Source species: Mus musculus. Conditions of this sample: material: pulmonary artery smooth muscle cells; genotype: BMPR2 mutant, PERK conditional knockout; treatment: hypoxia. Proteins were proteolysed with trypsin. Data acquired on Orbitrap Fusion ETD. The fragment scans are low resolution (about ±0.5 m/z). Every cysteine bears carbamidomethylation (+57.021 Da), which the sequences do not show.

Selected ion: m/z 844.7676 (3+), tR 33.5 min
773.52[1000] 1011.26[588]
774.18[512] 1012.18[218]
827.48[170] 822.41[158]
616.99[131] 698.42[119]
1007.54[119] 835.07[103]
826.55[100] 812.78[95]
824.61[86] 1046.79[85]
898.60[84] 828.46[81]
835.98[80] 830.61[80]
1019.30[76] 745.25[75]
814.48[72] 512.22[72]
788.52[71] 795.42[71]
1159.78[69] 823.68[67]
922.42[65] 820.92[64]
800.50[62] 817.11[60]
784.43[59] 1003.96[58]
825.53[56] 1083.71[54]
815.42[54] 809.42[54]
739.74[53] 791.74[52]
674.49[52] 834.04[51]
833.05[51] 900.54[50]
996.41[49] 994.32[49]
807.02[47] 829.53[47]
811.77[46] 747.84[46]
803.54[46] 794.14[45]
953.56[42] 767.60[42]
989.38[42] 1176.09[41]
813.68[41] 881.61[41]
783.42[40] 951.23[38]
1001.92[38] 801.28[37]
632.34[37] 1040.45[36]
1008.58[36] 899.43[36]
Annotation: 512.22 = b5 | 616.99 = y11^2 | 698.42 = y19^3 | 773.52 = y21^3 | 898.60 = y16^2 | 996.41 = y9 | 1011.26 = y18^2 | 1046.79 = y19^2 | 1159.78 = y21^2
Ranking:
1) VDPEAPQPTHIDVHIHQESALAK 90%
Modified residues: none
Chemical formula: C111H174N32O36
Error: +1.6 ppm
Matched intensity: 35%
Bonds covered: 6 of 22
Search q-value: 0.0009
Precursor neutral mass: 2531.281 Da
Stretches of unproven order: V1-D2, P3-E4, P6-Q7, P8-D12, V13-H14, I15-K23